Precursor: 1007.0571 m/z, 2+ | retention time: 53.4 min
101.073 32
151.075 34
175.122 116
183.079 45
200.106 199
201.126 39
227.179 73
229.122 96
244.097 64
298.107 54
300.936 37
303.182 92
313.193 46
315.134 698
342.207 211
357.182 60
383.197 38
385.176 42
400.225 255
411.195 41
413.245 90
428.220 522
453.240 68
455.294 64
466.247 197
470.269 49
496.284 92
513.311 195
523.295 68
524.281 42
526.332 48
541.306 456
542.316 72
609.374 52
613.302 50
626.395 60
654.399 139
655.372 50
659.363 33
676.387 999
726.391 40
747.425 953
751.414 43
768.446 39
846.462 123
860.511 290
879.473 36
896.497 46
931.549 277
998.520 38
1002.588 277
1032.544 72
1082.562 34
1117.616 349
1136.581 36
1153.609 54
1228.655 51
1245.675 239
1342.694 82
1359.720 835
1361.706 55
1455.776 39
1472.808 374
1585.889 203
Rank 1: AQDILINQDAAIAPIYQR
Confidence: firm
Not ruled out: none
Chemical formula: C89H145N25O28
Measured neutral mass: 2012.100 Da
Residues whose order the peaks leave open: A1-Q2, P14-I15
Matched peaks: 676.387 (y5) | 747.425 (y6) | 1359.720 (y12) | 315.134 (b3) | 428.220 (b4) | 541.306 (b5) | 1472.808 (y13) | 1117.616 (y10) | 860.511 (y7) | 931.549 (y8) | 1002.588 (y9) | 400.225 (a4) | 1245.675 (y11) | 342.207 (internal DIL) | 1585.889 (y14) | 200.106 (b2) | 466.247 (y3) | 513.311 (a5) | 175.122 (y1) | 229.122 (internal DI) | 303.182 (y2) | 1342.694 (y12-NH3) | 227.179 (internal IL) | 523.295 (b5-H2O) | 455.294 (internal DILI) | 244.097 (internal QD) | 357.182 (internal QDI) | 1153.609 (b11) | 298.107 (b3-NH3) | 1228.655 (y11-NH3) | 470.269 (internal QDIL) | 896.497 (b8) | 183.079 (b2-NH3) | 751.414 (b7-NH3) | 524.281 (b5-NH3) | 411.195 (b4-NH3) | 201.126 (internal DI-CO) | 1455.776 (y13-NH3) | 879.473 (b8-NH3) | 1136.581 (b11-NH3) | 1082.562 (b10) | 659.363 (y5-NH3) | 101.073 (immonium Q)

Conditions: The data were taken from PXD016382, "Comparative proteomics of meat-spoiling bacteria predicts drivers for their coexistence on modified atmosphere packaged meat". The sample: material: bacterial cells; medium: meat simulation medium; time: exponential growth phase. Proteins were subjected to digestion with trypsin. Instrument: Q Exactive HF-X, HCD.